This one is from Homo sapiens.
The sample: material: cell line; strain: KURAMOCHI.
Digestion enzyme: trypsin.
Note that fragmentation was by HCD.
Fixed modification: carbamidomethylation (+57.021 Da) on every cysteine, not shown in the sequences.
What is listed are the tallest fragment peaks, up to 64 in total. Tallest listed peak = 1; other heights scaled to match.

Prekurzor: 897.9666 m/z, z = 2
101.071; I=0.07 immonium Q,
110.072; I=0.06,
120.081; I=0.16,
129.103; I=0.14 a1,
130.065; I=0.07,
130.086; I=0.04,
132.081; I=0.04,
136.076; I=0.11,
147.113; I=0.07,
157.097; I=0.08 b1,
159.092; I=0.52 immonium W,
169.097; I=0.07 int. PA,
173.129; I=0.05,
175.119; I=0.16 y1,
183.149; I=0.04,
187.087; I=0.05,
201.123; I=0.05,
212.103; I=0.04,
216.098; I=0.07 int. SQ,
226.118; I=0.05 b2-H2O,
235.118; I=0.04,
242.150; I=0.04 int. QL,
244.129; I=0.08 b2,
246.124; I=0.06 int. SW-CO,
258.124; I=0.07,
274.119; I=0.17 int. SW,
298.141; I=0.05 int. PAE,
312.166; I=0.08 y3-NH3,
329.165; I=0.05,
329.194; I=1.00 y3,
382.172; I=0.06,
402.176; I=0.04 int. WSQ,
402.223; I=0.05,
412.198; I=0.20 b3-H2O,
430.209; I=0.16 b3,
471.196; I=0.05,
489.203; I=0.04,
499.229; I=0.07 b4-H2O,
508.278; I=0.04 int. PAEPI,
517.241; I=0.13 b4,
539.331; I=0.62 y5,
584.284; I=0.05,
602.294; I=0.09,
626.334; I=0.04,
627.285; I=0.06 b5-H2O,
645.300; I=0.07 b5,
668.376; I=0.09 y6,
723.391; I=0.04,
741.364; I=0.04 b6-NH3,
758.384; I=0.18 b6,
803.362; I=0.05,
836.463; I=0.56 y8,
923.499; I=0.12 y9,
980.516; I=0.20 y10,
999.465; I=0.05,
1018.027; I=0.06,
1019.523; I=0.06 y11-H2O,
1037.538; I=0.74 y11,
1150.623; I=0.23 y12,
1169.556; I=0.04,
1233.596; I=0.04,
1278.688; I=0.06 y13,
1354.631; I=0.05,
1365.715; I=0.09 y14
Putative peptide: [+43.0058]-LSWSQLGGSPAEPIPGR
Probability: 99%
Molecular formula: C79H123N23O25
Monoisotopic mass: 1793.9060 Da
Precursor error: +7.0 ppm
Matched intensity: 80%
Bond coverage: 13 of 16
From protein: Basal cell adhesion molecule (BCAM, P50895)
Organism: Homo sapiens
Order taken from the database: P10-A11, P13-I14, P15-G16